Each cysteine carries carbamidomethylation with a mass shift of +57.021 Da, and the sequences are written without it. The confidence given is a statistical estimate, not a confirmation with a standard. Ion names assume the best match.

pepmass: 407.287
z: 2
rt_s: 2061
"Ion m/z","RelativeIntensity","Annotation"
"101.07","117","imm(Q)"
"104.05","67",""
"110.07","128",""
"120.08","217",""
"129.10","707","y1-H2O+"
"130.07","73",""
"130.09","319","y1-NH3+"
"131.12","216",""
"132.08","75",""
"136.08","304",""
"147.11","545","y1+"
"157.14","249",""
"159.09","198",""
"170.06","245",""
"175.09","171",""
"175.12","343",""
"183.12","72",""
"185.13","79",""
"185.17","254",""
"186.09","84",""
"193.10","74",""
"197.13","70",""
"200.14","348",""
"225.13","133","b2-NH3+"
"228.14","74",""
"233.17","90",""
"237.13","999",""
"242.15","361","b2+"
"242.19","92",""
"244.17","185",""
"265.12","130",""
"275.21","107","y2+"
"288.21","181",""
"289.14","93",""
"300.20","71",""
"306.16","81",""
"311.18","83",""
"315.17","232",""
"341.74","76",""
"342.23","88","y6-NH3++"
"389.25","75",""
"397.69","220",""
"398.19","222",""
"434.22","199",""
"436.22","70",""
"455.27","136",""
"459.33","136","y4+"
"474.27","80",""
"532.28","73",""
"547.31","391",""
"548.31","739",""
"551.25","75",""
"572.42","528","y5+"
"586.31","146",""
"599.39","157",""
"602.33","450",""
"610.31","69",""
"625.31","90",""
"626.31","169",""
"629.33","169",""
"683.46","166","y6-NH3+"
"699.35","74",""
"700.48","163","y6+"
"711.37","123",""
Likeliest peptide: IQLALKK - 99%
Modifications: none
Theoretical neutral mass: 812.5484 Da
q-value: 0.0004
Source protein: Septation ring formation regulator EzrA (ezrA, A0AAW8RAJ8)
Residues: 125-131
Precursor neutral mass: 812.559 Da
Order not fixed by the main ion series: A4-L5

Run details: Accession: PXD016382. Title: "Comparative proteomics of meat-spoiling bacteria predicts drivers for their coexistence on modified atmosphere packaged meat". Protein digestion was performed with trypsin. Peptides were fragmented with HCD and the spectra were recorded on Q Exactive HF-X.